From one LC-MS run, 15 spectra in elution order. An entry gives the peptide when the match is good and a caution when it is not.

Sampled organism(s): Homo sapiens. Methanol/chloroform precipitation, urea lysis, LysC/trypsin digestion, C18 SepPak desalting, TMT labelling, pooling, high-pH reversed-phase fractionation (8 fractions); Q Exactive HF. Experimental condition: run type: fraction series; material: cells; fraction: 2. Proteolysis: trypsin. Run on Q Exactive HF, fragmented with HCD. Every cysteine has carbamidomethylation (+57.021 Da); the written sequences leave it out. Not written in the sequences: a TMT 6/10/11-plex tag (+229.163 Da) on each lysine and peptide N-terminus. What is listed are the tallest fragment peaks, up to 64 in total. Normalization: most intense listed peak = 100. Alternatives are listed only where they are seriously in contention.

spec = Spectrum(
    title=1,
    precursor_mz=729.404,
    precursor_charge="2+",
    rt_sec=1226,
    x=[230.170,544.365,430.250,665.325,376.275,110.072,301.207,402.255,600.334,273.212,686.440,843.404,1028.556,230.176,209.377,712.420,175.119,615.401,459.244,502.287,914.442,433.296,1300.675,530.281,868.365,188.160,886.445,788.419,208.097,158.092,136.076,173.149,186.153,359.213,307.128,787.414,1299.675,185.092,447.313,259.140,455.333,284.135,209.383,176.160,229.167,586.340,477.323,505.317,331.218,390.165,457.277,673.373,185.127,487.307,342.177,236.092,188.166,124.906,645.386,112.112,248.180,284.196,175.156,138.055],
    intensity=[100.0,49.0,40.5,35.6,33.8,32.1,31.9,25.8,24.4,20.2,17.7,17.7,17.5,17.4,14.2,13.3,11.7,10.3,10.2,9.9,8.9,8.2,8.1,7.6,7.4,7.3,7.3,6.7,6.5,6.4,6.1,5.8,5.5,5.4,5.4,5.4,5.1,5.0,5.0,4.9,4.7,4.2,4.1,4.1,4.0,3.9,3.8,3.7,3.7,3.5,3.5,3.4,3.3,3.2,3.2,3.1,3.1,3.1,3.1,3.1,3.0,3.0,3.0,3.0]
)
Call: AQ(+0.98)PSDNAPAK, probability 99%
Monoisotopic mass: 1456.7928 Da; Backbone bonds with an ion: 6 of 9
Assignments: cleaved tag = 230.170; a1 = 273.212; b1 = 301.207; y1 = 376.275; a2 = 402.255; b2 = 430.250; y2 = 447.313; y3 = 544.365; y4 = 615.401; y5-NH3 = 712.420; b6 = 843.404; a7 = 886.445; b7 = 914.442; y8 = 1028.556

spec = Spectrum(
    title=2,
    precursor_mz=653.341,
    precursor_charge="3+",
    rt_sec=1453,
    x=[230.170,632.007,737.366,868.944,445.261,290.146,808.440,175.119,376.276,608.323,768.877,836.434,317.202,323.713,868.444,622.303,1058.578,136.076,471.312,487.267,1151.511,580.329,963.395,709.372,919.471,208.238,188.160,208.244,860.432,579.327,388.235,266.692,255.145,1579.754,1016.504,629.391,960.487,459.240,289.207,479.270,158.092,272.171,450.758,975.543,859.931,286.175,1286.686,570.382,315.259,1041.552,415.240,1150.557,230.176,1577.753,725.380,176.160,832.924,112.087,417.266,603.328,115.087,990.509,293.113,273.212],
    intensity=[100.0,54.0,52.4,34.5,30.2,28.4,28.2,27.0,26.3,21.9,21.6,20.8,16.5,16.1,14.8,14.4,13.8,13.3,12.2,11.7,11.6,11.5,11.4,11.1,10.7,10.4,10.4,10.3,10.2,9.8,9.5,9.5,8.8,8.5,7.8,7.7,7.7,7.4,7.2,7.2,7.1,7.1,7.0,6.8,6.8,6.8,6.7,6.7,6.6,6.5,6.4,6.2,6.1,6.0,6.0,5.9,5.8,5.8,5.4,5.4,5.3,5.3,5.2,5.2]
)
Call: SQYEVM(+15.99)AEQ(+0.98)NRK, probability 95%
Monoisotopic mass: 1956.9981 Da; Backbone bonds with an ion: 10 of 11
Assignments: imm(R-NH3) = 112.087; imm(Y) = 136.076; cleaved tag = 230.170; y2^2 = 266.692; a1 = 289.207; b1 = 317.202; y3^2 = 323.713; y1 = 376.276; y4^2 = 388.235; a2 = 417.266; b2 = 445.261; y6-H2O^2 = 479.270; a3 = 580.329; b3 = 608.323; y3-NH3 = 629.391; parent-CH4SO^3 = 632.007; a4 = 709.372; b4 = 737.366; a5 = 808.440; b5 = 836.434; b6-CH4SO = 919.471; y6 = 975.543; b7-CH4SO = 990.509; y7-CH4SO = 1058.578; y9-CH4SO = 1286.686

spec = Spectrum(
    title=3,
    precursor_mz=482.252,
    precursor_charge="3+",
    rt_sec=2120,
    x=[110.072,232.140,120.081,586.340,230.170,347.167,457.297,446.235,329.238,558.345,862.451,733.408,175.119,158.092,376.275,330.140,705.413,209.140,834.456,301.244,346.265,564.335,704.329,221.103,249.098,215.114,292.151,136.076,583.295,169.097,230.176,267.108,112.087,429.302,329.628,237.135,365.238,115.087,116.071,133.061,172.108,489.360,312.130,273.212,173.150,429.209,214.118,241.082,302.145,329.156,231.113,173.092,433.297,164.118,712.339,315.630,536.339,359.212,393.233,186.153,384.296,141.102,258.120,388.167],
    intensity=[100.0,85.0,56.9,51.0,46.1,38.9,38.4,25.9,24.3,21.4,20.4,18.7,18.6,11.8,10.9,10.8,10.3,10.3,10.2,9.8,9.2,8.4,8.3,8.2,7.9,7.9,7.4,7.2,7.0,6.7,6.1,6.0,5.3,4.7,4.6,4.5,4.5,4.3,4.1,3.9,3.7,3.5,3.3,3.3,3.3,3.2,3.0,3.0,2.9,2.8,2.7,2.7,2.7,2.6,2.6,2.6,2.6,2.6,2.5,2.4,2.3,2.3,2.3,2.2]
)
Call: VQEFEHVN(+0.98)GR, probability 99%
Monoisotopic mass: 1443.7309 Da; Backbone bonds with an ion: 9 of 9
Assignments: imm(H) = 110.072; imm(R-NH3) = 112.087; imm(F) = 120.081; y1-NH3 = 158.092; y1 = 175.119; int HV-CO = 209.140; y2-NH3 = 215.114; cleaved tag = 230.170; y2 = 232.140; int HV = 237.135; int EH-H2O = 249.098; int EH = 267.108; y5^2 = 292.151; a1 = 301.244; y3-H2O = 329.156; b1 = 329.238; y3-NH3 = 330.140; y3 = 347.167; y4-NH3 = 429.209; a2 = 429.302; y4 = 446.235; b2 = 457.297; a3 = 558.345; y5 = 583.295; b3 = 586.340; a4 = 705.413; y6 = 712.339; b4 = 733.408; a5 = 834.456; b5 = 862.451

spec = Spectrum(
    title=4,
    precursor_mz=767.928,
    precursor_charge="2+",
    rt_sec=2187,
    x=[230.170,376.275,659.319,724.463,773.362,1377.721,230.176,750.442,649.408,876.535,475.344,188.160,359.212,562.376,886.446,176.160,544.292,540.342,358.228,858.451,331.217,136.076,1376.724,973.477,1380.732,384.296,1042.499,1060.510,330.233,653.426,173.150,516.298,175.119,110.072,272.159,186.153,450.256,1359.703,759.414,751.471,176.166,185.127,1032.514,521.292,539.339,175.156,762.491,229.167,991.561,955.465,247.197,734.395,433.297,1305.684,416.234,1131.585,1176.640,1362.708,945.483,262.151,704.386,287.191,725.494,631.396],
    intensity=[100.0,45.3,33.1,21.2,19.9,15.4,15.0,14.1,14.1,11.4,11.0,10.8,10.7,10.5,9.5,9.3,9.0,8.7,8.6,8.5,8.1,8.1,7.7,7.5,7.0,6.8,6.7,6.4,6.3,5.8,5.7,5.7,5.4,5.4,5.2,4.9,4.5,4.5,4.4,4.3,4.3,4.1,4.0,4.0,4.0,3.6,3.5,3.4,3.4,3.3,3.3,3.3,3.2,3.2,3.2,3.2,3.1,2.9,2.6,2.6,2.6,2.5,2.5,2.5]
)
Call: Q(+0.98)GQDNLSSVK, probability 99%
Monoisotopic mass: 1533.8404 Da; Backbone bonds with an ion: 9 of 9
Assignments: cleaved tag = 230.170; a1 = 331.217; b1 = 359.212; y1 = 376.275; b2 = 416.234; y2 = 475.344; a3 = 516.298; b3 = 544.292; y3 = 562.376; y4-H2O = 631.396; y4 = 649.408; b4 = 659.319; parent-NH3^2 = 759.414; y5 = 762.491; b5 = 773.362; a6 = 858.451; y6 = 876.535; b6 = 886.446; a7 = 945.483; b7-H2O = 955.465; b7 = 973.477; y7 = 991.561; a8 = 1032.514; b8-H2O = 1042.499; b8 = 1060.510; y9 = 1176.640

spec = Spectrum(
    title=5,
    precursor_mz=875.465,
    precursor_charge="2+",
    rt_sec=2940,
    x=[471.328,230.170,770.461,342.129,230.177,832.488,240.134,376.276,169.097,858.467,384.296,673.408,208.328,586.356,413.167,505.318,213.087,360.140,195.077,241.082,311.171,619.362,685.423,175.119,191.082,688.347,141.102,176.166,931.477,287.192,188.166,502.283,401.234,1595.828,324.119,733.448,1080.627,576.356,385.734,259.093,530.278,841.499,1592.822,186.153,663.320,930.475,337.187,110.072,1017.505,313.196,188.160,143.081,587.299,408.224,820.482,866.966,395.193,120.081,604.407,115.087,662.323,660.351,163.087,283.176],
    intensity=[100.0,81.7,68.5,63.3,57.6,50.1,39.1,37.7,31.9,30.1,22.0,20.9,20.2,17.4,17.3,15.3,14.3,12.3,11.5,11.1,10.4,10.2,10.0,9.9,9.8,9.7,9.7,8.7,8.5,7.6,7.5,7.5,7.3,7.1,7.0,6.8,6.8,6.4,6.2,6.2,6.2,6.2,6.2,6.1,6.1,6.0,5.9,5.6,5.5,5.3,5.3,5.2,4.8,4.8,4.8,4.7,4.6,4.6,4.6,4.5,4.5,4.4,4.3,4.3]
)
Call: GNEGTLESINEK isolated at M+1, probability 30% / GNEGTLESIN(+0.98)EK, probability 25%
The extra dalton could be deamidation or an isotope peak.
Assignments (best match): cleaved tag = 230.170; b1 = 287.192; y1 = 376.276; b2 = 401.234; a3 = 502.283; y2 = 505.318; b3 = 530.278; b4 = 587.299; y3 = 619.362; a5 = 660.351; b5 = 688.347; b7 = 930.475; b7 M+1 = 931.477; b8 = 1017.505

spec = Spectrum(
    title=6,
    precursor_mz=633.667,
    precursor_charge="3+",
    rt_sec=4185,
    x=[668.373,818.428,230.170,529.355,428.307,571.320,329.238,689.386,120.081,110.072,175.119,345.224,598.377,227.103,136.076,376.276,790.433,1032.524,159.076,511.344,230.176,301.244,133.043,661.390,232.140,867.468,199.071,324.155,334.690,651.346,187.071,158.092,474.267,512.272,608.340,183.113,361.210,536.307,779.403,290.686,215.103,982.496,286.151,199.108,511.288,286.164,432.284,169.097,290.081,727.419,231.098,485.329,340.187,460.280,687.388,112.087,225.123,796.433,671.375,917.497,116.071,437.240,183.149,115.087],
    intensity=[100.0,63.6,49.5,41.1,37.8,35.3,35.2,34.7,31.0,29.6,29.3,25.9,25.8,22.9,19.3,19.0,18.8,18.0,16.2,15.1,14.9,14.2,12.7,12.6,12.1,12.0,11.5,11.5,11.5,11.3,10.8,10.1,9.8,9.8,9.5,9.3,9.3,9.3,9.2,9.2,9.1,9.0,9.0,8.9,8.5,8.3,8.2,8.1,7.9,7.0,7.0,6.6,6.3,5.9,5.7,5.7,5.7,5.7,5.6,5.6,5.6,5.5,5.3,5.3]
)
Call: VVTCEVDAQPPELGR, probability 99%
Monoisotopic mass: 1897.9771 Da; Backbone bonds with an ion: 14 of 14
Assignments: imm(R-NH3) = 112.087; imm(C(cam)) = 133.043; y1-NH3 = 158.092; int DA-CO = 159.076; y1 = 175.119; int DA = 187.071; int PE-CO = 199.108; int VD = 215.103; int PE = 227.103; cleaved tag = 230.170; y2 = 232.140; y5^2 = 286.164; int CE = 290.081; a1 = 301.244; int PPE = 324.155; b1 = 329.238; y6^2 = 334.690; int PEL = 340.187; y3 = 345.224; b2 = 428.307; int PPEL = 437.240; y4 = 474.267; b3-H2O = 511.344; b3 = 529.355; y5 = 571.320; y6-NH3 = 651.346; a4 = 661.390; y6 = 668.373; b4-H2O = 671.375; b4 = 689.386; y7-NH3 = 779.403; a5 = 790.433; y7 = 796.433; b5 = 818.428; y8 = 867.468; b6 = 917.497; y9 = 982.496; b7 = 1032.524

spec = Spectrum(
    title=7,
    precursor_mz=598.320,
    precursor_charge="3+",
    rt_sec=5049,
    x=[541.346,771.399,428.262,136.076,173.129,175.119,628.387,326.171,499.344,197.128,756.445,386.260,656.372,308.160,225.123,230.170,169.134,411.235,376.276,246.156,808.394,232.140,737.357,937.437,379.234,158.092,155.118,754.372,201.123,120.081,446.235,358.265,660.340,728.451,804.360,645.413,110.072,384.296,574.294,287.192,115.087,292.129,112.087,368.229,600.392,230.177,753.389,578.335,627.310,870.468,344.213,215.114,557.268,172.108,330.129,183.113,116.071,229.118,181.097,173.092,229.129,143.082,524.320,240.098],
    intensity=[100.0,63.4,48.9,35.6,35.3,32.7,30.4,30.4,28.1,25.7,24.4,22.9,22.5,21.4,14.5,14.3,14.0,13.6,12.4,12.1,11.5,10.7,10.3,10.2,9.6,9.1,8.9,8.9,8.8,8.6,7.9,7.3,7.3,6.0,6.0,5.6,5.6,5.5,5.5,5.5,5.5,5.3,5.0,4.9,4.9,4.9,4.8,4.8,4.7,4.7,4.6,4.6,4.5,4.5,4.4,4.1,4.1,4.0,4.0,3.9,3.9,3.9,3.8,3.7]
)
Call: GVLEQVEAYQAEAR isolated at M+1, probability 99%
Monoisotopic mass: 1790.9366 Da; Backbone bonds with an ion: 12 of 13
Assignments: imm(R-NH3) = 112.087; imm(Y) = 136.076; y1-NH3 = 158.092; y1 = 175.119; y2-NH3 = 229.129; cleaved tag = 230.170; y2 = 246.156; b1 = 287.192; a2 = 358.265; b2 = 386.260; y4 = 446.235; b3 = 499.344; y5-NH3 = 557.268; y5 = 574.294; a4 = 600.392; b4 = 628.387; a5 = 728.451; y6 = 737.357; y13^2 = 753.389; b5 = 756.445; y7 = 808.394; y8 = 937.437

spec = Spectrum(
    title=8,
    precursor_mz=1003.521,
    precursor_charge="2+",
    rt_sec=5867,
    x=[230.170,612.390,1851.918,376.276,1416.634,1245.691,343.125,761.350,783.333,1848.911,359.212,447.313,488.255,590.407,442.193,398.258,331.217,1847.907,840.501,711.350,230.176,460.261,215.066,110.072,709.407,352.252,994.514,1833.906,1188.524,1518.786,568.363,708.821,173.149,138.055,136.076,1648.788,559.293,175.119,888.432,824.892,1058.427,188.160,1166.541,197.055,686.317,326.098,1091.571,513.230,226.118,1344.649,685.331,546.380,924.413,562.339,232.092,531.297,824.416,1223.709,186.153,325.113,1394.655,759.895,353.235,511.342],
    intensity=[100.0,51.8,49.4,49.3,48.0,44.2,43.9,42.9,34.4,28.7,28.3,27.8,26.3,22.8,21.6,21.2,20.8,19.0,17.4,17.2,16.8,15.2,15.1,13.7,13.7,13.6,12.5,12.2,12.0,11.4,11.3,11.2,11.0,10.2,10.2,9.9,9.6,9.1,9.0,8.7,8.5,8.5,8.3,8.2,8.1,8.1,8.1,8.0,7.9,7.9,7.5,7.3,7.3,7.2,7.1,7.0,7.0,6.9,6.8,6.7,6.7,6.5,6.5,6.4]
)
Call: EEASDYLELDTIK with a sodium ion in place of a proton (+21.982 Da); the site is not settled, probability 90%
Assignments: imm(Y) = 136.076; cleaved tag = 230.170; a1 = 331.217; b1 = 359.212; y1 = 376.276; a2 = 460.261; b2 = 488.255; a3 = 531.297; b3 = 559.293; y3 = 590.407; y4-H2O = 709.407; y11^2 = 759.895; b5 = 761.350; y12^2 = 824.416; y5 = 840.501; b6 = 924.413; parent-H2O^2 = 994.514; b8 = 1166.541; y8 = 1245.691; b10 = 1416.634; y11 = 1518.786

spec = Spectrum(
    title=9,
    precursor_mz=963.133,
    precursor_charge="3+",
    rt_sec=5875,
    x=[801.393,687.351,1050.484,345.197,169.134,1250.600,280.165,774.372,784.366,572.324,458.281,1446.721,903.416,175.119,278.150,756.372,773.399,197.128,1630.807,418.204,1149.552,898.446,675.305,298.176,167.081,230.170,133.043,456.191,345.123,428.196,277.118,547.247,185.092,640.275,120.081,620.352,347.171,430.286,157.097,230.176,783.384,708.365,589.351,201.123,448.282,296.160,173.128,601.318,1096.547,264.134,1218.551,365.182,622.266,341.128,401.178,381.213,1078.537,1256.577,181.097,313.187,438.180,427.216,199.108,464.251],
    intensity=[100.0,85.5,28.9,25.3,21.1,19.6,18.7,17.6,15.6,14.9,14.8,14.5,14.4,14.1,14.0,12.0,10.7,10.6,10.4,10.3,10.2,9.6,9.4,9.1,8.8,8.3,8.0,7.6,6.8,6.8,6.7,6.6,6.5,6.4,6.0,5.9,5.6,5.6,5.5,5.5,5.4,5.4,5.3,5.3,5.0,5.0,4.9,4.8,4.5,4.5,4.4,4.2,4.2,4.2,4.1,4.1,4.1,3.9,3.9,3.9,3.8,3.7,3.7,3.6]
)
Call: DINDNPPTCPSPVTVFEVQENER isolated at M+1, probability 99%
Monoisotopic mass: 2885.3704 Da; Backbone bonds with an ion: 18 of 22
Assignments: imm(F) = 120.081; imm(C(cam)) = 133.043; int PS-CO = 157.097; int PS-H2O = 167.081; int PV-CO = 169.134; int VT-CO = 173.128; y1 = 175.119; int PT-H2O = 181.097; int PS = 185.092; int PV = 197.128; int PT = 199.108; int VT = 201.123; cleaved tag = 230.170; int FE = 277.118; int PPT-H2O = 278.150; int PVT-H2O = 280.165; int PPT = 296.160; int PVT = 298.176; int CPS = 345.123; b1 = 345.197; int PSPV = 381.213; y3-NH3 = 401.178; y3 = 418.204; a2 = 430.286; int PPTC = 456.191; b2 = 458.281; y4 = 547.247; b3 = 572.324; int PPTCPS = 640.275; y5 = 675.305; b4 = 687.351; a5 = 773.399; y6 = 774.372; b5-H2O = 783.384; b5-NH3 = 784.366; b5 = 801.393; b6 = 898.446; y7 = 903.416; y8 = 1050.484; b8-H2O = 1078.537; b8 = 1096.547; y9 = 1149.552; y10 = 1250.600; b9 = 1256.577; y12 = 1446.721; y14 = 1630.807

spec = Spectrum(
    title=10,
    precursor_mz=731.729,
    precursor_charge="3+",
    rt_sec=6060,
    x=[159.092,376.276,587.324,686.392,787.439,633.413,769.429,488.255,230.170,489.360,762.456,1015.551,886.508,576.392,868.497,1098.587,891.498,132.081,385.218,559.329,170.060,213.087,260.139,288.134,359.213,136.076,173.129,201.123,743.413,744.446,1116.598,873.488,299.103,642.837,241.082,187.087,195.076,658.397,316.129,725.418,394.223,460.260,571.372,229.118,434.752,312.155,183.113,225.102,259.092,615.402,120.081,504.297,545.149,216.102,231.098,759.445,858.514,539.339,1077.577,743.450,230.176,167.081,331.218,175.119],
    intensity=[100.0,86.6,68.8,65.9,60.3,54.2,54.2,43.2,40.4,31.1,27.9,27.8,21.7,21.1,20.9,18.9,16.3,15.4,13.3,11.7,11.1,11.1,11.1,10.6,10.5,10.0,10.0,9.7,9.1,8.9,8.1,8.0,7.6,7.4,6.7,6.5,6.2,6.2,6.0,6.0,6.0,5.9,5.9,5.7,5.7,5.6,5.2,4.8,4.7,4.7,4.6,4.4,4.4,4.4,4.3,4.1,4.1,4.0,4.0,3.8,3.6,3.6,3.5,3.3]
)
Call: EEVVTVETWQ(+0.98)EGSLK, probability 99%
Monoisotopic mass: 2192.1618 Da; Backbone bonds with an ion: 14 of 14
Assignments: imm(W) = 159.092; int VT-CO = 173.129; int VT-H2O = 183.113; int VT = 201.123; int ET-H2O = 213.087; int EV = 229.118; cleaved tag = 230.170; int ET = 231.098; int Q(+0.98)E-H2O = 241.082; int Q(+0.98)E = 259.092; int TW-CO = 260.139; int TW = 288.134; int WQ(+0.98) = 316.129; a1 = 331.218; b1 = 359.213; y1 = 376.276; a2 = 460.260; b2 = 488.255; y2 = 489.360; a3 = 559.329; y3 = 576.392; b3 = 587.324; y4-H2O = 615.402; y4 = 633.413; a4 = 658.397; b4 = 686.392; y5-H2O = 744.446; a5 = 759.445; y5 = 762.456; b5-H2O = 769.429; b5 = 787.439; a6 = 858.514; b6-H2O = 868.497; y6-H2O = 873.488; b6 = 886.508; y6 = 891.498; b7 = 1015.551; y7 = 1077.577; b8-H2O = 1098.587; b8 = 1116.598

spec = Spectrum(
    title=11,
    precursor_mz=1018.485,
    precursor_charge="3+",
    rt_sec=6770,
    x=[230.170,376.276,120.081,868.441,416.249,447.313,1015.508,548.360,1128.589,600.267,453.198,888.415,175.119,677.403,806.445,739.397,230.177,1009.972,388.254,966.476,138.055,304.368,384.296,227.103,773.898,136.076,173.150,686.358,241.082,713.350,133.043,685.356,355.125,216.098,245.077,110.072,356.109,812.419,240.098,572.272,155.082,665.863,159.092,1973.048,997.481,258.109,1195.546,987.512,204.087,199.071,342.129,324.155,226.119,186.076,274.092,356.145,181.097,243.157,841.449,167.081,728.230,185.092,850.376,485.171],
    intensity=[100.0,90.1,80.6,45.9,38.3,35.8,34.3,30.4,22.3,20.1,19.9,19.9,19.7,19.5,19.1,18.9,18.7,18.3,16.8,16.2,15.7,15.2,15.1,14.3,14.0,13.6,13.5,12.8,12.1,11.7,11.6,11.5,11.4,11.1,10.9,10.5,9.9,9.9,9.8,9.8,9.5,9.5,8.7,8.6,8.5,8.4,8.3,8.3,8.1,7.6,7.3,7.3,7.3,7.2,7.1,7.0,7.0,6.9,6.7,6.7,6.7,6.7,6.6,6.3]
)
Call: WPPEEFLVQEDEQDNCEETAK isolated at M+2, probability 99%
Monoisotopic mass: 3050.4221 Da; Backbone bonds with an ion: 12 of 20
Assignments: imm(F) = 120.081; imm(C(cam)) = 133.043; imm(W) = 159.092; int PE = 227.103; cleaved tag = 230.170; int QE-H2O = 240.098; int ED = 245.077; int QE = 258.109; int PPE = 324.155; int PEE = 356.145; y1 = 376.276; a1 = 388.254; b1 = 416.249; y2 = 447.313; int PPEE = 453.198; y3 = 548.360; int PPEEF = 600.267; y4 = 677.403; int PPEEFL = 713.350; b4 = 739.397; y5 = 806.445; b5 = 868.441; y6 = 966.476; a6 = 987.512; b6 = 1015.508; b7 = 1128.589; y8 = 1195.546

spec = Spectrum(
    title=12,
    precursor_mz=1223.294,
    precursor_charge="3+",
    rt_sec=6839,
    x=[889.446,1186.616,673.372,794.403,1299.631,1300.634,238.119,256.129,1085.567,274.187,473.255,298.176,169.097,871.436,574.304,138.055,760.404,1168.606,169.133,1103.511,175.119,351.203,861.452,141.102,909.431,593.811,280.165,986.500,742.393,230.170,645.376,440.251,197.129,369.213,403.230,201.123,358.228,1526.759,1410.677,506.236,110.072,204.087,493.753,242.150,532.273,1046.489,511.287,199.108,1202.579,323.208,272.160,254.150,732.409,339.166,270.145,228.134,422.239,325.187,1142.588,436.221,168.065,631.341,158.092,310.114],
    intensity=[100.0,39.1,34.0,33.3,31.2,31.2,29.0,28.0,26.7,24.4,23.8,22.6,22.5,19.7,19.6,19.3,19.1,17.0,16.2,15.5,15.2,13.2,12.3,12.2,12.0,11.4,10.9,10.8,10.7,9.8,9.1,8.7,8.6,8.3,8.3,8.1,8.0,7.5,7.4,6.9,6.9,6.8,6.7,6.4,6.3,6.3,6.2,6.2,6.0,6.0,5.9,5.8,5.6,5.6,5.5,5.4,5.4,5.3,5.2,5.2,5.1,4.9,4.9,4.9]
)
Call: QDTVSEPVTPASLAALQSDVQPVGHDYVEEVR isolated at M+2, probability 99%
Monoisotopic mass: 3664.8423 Da; Backbone bonds with an ion: 21 of 31
Assignments: imm(H) = 110.072; int PA-CO = 141.102; y1-NH3 = 158.092; int PA = 169.097; int PV-CO = 169.133; y1 = 175.119; int PV = 197.129; int TP = 199.108; int TV = 201.123; int VQ = 228.134; cleaved tag = 230.170; int PAS-H2O = 238.119; int LQ = 242.150; int PVG = 254.150; int PAS = 256.129; int TPA = 270.145; int ASL = 272.160; y2 = 274.187; int PVT-H2O = 280.165; int PVT = 298.176; int GHD = 310.114; int VQP = 325.187; b1 = 358.228; int VTPA = 369.213; y3 = 403.230; int PASLA = 440.251; b2 = 473.255; int PVGHD = 506.236; int PASLAA = 511.287; y4 = 532.273; b3 = 574.304; y5 = 631.341; a4 = 645.376; b4 = 673.372; a5 = 732.409; b5-H2O = 742.393; b5 = 760.404; y6 = 794.403; a6 = 861.452; b6-H2O = 871.436; b6 = 889.446; y7 = 909.431; b7 = 986.500; y8 = 1046.489; b8 = 1085.567; y9 = 1103.511; b9-H2O = 1168.606; b9 = 1186.616; y10 = 1202.579; y11 = 1299.631; y11 M+1 = 1300.634; y13 = 1526.759

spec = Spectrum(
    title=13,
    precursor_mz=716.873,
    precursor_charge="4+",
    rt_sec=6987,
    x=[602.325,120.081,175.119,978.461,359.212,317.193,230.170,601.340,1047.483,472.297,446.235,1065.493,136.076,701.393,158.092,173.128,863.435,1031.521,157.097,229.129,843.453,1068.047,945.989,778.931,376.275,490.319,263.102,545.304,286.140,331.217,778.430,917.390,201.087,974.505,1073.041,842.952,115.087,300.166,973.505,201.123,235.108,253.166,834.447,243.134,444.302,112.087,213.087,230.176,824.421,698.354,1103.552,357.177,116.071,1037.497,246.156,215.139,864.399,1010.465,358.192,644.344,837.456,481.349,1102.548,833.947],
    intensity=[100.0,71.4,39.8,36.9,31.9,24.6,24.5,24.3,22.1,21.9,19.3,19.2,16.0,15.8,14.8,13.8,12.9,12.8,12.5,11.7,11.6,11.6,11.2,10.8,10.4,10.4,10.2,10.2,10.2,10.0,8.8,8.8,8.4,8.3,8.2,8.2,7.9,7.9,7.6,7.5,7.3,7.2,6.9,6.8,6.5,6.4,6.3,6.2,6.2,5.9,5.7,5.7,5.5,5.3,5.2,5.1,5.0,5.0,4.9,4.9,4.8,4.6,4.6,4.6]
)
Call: EIEDFDSLEALRLEGNTVGVEAAR isolated at M+2, probability 99%
Monoisotopic mass: 2861.4610 Da; Backbone bonds with an ion: 18 of 23
Assignments: imm(R-NH3) = 112.087; imm(F) = 120.081; int VG = 157.097; y1-NH3 = 158.092; int SL-CO = 173.128; y1 = 175.119; int EA = 201.087; int SL = 201.123; int IE-CO = 215.139; y2-NH3 = 229.129; cleaved tag = 230.170; int DF-CO = 235.108; int IE = 243.134; y2 = 246.156; int DF = 263.102; int GVE = 286.140; y3-NH3 = 300.166; y3 = 317.193; a1 = 331.217; int GVEA = 357.177; b1 = 359.212; a2 = 444.302; y4 = 446.235; b2 = 472.297; y5 = 545.304; b3 = 601.340; y6 = 602.325; b4-H2O = 698.354; y7 = 701.393; y15^2 = 778.430; y15^2 M+1 = 778.931; b12^2 = 824.421; y16-H2O^2 = 833.947; y16-H2O^2 M+1 = 834.447; y16^2 = 842.952; y16^2 M+1 = 843.453; b5 = 863.435; y10 = 973.505; y10 M+1 = 974.505; b6 = 978.461; a7 = 1037.497; b7-H2O = 1047.483; b7 = 1065.493; y11 = 1102.548; y11 M+1 = 1103.552

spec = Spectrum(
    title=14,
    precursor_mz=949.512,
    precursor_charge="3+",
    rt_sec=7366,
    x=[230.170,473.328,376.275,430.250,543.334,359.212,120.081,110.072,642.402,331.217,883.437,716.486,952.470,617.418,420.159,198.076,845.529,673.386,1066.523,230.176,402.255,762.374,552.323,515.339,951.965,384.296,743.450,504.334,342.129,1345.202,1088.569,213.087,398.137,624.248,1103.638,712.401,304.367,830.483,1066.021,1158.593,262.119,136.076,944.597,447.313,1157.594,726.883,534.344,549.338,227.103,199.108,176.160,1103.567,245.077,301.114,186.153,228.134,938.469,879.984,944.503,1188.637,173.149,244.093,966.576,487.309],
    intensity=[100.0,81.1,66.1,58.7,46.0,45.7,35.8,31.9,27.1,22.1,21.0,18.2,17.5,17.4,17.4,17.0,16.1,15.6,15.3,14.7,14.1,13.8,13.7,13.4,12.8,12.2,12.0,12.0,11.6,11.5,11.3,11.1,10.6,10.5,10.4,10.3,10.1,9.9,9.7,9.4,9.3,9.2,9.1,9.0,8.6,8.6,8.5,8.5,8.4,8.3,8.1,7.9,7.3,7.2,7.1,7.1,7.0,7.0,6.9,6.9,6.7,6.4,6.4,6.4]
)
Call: unidentified

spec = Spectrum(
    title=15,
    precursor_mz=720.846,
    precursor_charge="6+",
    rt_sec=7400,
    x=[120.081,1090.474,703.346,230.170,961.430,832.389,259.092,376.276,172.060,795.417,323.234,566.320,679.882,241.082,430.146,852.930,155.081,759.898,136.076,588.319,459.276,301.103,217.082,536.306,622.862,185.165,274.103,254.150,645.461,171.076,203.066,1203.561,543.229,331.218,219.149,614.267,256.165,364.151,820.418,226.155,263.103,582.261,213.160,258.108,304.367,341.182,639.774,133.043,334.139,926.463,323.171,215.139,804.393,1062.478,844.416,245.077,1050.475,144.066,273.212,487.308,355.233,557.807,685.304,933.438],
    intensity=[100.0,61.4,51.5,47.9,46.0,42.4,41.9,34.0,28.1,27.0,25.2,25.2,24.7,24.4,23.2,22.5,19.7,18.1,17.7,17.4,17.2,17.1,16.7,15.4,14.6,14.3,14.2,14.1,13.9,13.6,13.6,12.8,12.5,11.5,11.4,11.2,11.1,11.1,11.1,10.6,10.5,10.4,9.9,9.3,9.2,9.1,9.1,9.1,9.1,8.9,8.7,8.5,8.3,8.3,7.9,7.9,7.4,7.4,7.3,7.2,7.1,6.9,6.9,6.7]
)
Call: TQEDEEEISTSPGVSEFVSDAFDACNLNQEDLRK isolated at M+2, probability 99%
Monoisotopic mass: 4317.0273 Da; Backbone bonds with an ion: 17 of 33
Assignments: imm(F) = 120.081; imm(C(cam)) = 133.043; int PG = 155.081; int SD = 203.066; int SE = 217.082; cleaved tag = 230.170; int EE-H2O = 241.082; int ED = 245.077; int PGV = 254.150; int QE = 258.108; int EE = 259.092; int FD = 263.103; int SDA = 274.103; y3^2 = 323.234; b1 = 331.218; int DAF = 334.139; int SPGV = 341.182; int SEF = 364.151; y1 = 376.276; b2 = 459.276; y7-NH3^2 = 557.807; y7^2 = 566.320; b3 = 588.319; y8^2 = 622.862; y3 = 645.461; y9^2 = 679.882; b4 = 703.346; y10^2 = 759.898; y11^2 = 795.417; a5 = 804.393; b5 = 832.389; y12-NH3^2 = 844.416; y12^2 = 852.930; y13^2 = 926.463; a6 = 933.438; b6 = 961.430; a7 = 1062.478; b7 = 1090.474; b8 = 1203.561